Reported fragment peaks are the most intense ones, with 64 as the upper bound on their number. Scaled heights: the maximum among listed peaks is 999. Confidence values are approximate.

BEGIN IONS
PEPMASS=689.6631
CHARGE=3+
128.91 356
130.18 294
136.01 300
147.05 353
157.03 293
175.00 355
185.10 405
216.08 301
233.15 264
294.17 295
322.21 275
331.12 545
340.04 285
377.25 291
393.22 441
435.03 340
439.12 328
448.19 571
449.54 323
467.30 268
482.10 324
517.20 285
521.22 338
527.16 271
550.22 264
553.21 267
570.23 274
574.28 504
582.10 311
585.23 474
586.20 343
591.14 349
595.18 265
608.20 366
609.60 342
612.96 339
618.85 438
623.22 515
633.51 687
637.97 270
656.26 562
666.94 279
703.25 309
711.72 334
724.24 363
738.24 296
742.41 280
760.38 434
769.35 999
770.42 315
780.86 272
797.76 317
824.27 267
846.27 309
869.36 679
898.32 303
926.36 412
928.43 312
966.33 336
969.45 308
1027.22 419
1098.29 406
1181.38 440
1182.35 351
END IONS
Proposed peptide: TNDAAGDGTTTATVLAHAMVK with a sodium ion in place of a proton (+21.982 Da); the site is not settled (strong, 90%)
From protein: Chaperonin GroEL 2 (groEL2, Q10WQ4); Residues: 80-100; Measured neutral mass: 2065.967 Da
Fragment matches: y1 = 147.05, y3 = 377.25, y4 = 448.19, y5 = 585.23, y6 = 656.26, y7 = 769.35, y9 = 969.45, y10 2+ = 521.22, y16 2+ = 797.76, y18 2+ = 869.36, b2 = 216.08, b3 = 331.12, b8 = 724.24, b12 = 1098.29, b18 2+ = 846.27, y17-H2O 2+ = 824.27, y19 2+ or b10 = 926.36, y7 13C = 770.42

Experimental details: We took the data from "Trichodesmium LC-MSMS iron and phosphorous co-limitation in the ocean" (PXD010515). The sample is from Trichodesmium erythraeum IMS101. Recorded for this sample: strain: IMS101. Digestion was done with trypsin. Instrument: Orbitrap Fusion. Fragments were measured at unit resolution, so match them within 0.5 m/z.